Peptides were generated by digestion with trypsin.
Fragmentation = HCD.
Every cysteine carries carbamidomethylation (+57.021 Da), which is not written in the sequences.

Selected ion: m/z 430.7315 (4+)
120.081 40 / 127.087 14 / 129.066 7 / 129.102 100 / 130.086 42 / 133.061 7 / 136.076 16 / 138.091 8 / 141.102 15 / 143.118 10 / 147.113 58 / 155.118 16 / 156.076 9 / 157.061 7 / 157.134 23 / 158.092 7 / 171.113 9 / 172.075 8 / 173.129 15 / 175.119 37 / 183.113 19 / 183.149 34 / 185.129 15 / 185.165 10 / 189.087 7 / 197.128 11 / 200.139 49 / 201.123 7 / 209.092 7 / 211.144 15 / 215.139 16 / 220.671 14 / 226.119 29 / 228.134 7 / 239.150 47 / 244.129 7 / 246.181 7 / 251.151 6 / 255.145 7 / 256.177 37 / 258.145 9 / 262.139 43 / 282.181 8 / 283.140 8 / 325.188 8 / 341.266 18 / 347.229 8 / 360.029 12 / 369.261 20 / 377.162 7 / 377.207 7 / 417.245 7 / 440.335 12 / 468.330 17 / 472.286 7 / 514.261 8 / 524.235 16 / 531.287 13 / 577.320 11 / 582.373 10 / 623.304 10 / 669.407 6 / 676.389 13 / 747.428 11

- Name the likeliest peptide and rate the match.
  VRIVNSEGNKVFDDK
Estimated confidence: 99%

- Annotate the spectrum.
  120.081,b2-17(2+)
129.102,y1-18
130.086,y1-17
147.113,y1
189.087,y3(2+)
239.150,b2-17
244.129,y2-18
256.177,b2
262.139,y2
341.266,a3
369.261,b3
440.335,a4
468.330,b4
524.235,y4
582.373,b5
623.304,y5
669.407,b6

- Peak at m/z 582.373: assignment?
  m/z 582.373 is identified as b5, representing the first 5 residues (VRIVN), charge 1+.

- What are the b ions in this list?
  b2, b3, b4, b5 and b6.

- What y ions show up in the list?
  y1, y2, y3, y4 and y5.